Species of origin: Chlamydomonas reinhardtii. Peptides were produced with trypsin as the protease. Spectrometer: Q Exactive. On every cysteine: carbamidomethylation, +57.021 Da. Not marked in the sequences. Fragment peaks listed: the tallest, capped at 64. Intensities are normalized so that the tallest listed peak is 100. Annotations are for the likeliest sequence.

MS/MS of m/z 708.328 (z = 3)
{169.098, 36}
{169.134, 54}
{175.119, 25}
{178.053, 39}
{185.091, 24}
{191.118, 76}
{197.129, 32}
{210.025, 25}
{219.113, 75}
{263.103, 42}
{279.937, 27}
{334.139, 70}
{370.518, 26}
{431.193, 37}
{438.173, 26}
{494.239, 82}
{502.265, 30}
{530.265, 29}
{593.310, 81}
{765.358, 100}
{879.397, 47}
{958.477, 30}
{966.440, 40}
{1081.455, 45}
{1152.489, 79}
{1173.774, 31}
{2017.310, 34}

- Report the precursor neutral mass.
  The m/z less the proton mass (1.00728), all multiplied by 3, is 2121.962 Da.

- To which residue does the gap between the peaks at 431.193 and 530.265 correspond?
  Gap: 99.072 | Match: valine (V) | Residue mass: 99.068

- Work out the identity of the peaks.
  175.119	y(1) +R
494.239	y(4) +STM
593.310	y(5) +V
765.358	y(7) +GD
879.397	y(8) +N
966.440	y(9) +S
1081.455	y(10) +D
1152.489	y(11) +A
219.113	b(2) +AF
334.139	b(3) +D
431.193	b(4) +P
530.265	b(5) +V
191.118	a(2)
502.265	a(5)
169.098	int PA
169.134	int PV-CO
197.129	int PV
263.103	int FD

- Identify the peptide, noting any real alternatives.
  AFDPVPATTAADSNGDVSTMR (0.99)

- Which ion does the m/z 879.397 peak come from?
  m/z 879.397 is due to y(8), that is, the last 8 residues (NGDVSTMR), charge 1+.

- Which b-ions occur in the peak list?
  b2, b3, b4 and b5.

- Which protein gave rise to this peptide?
  Uncharacterized protein (CHLRE_03g193550v5, A8IWI1), residues 115 to 135.

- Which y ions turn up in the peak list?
  y1, y4, y5, y7, y8, y9, y10 and y11.